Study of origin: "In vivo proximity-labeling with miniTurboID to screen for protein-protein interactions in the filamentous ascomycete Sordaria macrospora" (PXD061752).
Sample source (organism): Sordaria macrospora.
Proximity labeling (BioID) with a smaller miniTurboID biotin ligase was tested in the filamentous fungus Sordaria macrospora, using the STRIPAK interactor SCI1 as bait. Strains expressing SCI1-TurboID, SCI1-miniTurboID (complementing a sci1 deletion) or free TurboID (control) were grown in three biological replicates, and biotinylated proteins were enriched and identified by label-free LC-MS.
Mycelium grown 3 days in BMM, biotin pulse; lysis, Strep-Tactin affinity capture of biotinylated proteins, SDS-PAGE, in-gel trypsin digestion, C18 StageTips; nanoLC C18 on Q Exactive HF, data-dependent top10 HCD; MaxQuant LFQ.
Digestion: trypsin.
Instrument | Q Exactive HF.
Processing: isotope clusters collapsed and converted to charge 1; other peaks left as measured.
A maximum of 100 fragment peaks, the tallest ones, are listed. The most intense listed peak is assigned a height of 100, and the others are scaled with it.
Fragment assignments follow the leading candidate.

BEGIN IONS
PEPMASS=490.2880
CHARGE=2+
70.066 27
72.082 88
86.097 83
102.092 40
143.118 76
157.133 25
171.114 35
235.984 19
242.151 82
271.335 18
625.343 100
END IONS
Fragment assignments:
y6	625.343
b2	171.114
b3	242.151
a2	143.118
P immonium	70.066
L/I immonium	86.097
Ranked matches: {"GIAIPGQPAR": 0.90}
PTMs: none; Molecular formula: C43H74N14O12; Explained intensity: 68%; Backbone bonds with an ion: 3 of 9; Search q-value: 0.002; Taxon: Sordaria macrospora; Order taken from the database: G1-I2, P5-R10